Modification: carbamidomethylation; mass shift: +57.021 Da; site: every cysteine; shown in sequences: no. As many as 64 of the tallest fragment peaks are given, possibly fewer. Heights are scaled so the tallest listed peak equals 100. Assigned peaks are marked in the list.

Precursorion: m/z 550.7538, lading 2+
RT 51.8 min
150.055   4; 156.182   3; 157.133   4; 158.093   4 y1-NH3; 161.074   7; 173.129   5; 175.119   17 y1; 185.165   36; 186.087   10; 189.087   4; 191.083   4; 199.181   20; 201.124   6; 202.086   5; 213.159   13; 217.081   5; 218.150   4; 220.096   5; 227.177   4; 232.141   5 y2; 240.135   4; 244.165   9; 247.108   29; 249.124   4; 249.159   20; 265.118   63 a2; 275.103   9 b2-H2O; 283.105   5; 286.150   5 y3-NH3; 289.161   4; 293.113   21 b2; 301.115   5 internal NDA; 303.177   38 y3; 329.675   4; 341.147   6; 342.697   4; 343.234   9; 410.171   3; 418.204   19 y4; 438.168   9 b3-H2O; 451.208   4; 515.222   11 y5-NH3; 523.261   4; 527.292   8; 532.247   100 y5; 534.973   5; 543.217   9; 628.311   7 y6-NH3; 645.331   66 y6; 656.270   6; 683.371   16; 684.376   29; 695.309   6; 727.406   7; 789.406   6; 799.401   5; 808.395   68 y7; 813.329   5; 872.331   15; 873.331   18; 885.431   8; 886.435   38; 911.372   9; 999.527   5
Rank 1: EYYINDAGR (prob. 0.99)
Chemical formula: C48H69N13O17 | Theoretical neutral mass: 1099.4934 Da | Error: -0.4 ppm | Explained intensity: 50% | Cleavages seen: 7 of 8 | From protein: Arginine--tRNA ligase (argS, O67068) | Residues: 155-163 | Species: Aquifex aeolicus | Order not shown by the fragments: E1-Y2

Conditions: The sample originates from Aquifex aeolicus. Recorded for this sample: strain: VF5; material: cells; medium: SME mineral medium with thiosulfate under H2/CO2; time: late exponential phase; extract: total protein extract (5% SDS), S-Trap digestion. Proteins were cut into peptides with trypsin. Spectra were recorded on Q Exactive using HCD fragmentation.